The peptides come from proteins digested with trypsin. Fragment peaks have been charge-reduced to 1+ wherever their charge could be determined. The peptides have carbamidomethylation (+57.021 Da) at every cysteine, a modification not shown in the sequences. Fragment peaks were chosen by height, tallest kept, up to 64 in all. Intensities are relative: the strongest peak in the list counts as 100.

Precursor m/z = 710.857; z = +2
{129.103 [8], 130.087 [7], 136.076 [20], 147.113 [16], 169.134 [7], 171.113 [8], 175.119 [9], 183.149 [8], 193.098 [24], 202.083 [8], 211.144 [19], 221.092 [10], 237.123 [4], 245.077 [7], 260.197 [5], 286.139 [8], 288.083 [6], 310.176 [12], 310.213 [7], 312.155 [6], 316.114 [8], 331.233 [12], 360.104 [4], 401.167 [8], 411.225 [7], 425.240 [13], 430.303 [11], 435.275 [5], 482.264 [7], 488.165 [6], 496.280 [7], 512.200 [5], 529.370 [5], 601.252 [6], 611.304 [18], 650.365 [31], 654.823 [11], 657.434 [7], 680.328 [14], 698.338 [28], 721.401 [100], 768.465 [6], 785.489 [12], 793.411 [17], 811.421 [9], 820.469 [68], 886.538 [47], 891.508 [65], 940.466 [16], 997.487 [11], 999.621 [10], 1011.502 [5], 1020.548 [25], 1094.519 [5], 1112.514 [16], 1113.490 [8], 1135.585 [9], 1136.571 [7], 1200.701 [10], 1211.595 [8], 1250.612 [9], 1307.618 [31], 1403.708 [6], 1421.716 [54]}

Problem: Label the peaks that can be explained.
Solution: 175.119 y1, 435.275 y3, 650.365 y5, 721.401 y6, 820.469 y7, 891.508 y8, 1020.548 y9, 1135.585 y10, 1250.612 y11, 1307.618 y12, 171.113 b2, 286.139 b3, 401.167 b4, 601.252 b6, 512.200 b5-18, 288.083 internal GDD, 316.114 internal DEA, 360.104 internal DDE

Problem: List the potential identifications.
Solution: LGDDEAVASQFIR
How sure: 99%